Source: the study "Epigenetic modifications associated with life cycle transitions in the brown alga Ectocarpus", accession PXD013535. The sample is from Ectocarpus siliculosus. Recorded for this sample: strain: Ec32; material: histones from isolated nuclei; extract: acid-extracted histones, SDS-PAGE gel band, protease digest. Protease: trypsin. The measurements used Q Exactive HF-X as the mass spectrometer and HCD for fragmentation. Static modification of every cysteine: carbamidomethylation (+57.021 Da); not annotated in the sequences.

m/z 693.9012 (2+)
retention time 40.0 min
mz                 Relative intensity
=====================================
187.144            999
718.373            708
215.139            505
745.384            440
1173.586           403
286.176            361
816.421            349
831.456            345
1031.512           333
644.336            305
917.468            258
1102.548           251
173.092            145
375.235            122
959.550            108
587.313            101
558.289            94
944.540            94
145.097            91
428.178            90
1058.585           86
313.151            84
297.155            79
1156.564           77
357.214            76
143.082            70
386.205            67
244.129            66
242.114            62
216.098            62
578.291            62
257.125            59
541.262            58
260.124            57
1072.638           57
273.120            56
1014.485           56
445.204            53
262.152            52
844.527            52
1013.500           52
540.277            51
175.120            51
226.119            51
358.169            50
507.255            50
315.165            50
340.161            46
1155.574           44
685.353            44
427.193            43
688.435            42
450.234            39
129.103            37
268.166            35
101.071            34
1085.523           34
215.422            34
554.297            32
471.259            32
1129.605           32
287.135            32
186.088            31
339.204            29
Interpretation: AATALDGVTAAAVKK (90%)
Modified residues: none
Molecular formula: C60H107N17O20
Theoretical neutral mass: 1385.7878 Da
Mass error: +0.0 ppm
Intensity explained: 7%
Bonds covered: 6 of 14
Protein: Mitochondrial Processing Peptidase alpha subunit (MPP, D8LCU2)
Observed mass: 1385.788 Da
Residues the ladder does not order: G7-V8, T9-K15
Labelled peaks:
- 959.550: y10
- 297.155: b4-H2O
- 143.082: b2
- 244.129: b3
- 1072.638: y11
- 844.527: y9
- 226.119: b3-H2O
- 315.165: b4
- 688.435: y7
- 129.103: y1-H2O
Another precursor seems to contribute: TASANIIPSSTGAAK/2 at m/z 694.87, with b2 173.092, b3 260.124, b5 445.204, b6 558.289, y8 718.373, y9 831.456, y10 944.540, y11 1058.585